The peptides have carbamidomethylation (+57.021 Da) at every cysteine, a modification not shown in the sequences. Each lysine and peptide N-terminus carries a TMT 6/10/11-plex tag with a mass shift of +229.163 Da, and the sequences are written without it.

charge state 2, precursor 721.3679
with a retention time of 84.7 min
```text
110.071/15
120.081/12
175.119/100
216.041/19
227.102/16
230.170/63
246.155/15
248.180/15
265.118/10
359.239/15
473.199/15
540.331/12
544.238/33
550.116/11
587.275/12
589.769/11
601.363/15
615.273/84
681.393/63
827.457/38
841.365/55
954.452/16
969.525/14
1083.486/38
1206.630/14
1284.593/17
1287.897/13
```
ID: Y[Phospho]AAPELEIAR, probability 0.99
Precursor mass error: -0.3 ppm; Intensity explained: 74%; Bond coverage: 8 of 9; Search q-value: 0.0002; From protein: Serine incorporator 5 (SERINC5, Q86VE9); Protein positions: 345-354; Protein's organism: Homo sapiens; Precursor neutral mass: 1440.721 Da
Fragment ions:
mz,ion
175.12,y1
216.04,Imm-Y(ph)
227.10,internal PE
230.17,whole tag
246.16,y2
359.24,y3
473.20,b1
544.24,b2
587.28,a3
601.36,y5
615.27,b3
827.46,y7
841.37,b5
954.45,b6
969.53,y9
1083.49,b7

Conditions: This sample is of Homo sapiens origin. The study examines tyrosine kinase signaling networks downstream of HER2 inhibition in HER2-positive breast cancer cells, using a HER2-targeting DARPin, to look for a common adaptive response program. Phosphotyrosine peptides were enriched and quantified label-free by LC-MS. Experimental condition: material: epithelial cells; health: HER2-positive breast cancer; extract: phosphotyrosine immunoprecipitation and IMAC phosphopeptide enrichment. Peptides were produced with trypsin as the protease. Fragment spectra were generated by HCD and measured on Q Exactive.